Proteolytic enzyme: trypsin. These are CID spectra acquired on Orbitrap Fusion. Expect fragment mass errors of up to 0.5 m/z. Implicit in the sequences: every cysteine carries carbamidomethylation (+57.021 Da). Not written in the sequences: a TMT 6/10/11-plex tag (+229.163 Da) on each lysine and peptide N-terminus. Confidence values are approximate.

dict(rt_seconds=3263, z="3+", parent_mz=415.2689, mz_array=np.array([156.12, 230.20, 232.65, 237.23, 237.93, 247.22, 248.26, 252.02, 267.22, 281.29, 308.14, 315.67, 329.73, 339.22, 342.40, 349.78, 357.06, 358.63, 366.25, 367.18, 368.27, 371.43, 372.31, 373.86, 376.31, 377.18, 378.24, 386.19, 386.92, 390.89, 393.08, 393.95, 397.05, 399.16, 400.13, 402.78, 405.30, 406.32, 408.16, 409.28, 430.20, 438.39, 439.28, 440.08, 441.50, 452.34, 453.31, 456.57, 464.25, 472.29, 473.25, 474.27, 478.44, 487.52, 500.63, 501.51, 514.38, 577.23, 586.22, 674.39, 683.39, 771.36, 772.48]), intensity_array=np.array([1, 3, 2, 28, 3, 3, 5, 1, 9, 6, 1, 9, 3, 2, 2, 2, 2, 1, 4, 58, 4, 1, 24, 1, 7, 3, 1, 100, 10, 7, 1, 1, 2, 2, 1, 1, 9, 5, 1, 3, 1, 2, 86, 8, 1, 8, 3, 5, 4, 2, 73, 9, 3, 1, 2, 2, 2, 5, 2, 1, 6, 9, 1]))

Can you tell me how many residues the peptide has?
Residues: 7.

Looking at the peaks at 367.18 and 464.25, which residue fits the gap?
Peak-to-peak difference 97.07; matches proline (P), residue mass 97.05.

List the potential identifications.
HPPPLPK, 99%

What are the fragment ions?
- b5++, 386.19
- y6++, 439.28
- y2, 473.25
- b1, 367.18
- y2++, 237.23
- b5, 771.36
- y2 isotope, 474.27
- y5++, 390.89
- y1, 376.31
- y4, 683.39
- b3++, 281.29
- b1 isotope, 368.27
- b2, 464.25
- b4++, 329.73
- b2++, 232.65
- b5 isotope, 772.48

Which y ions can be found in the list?
y1, y2, y4, y5 and y6.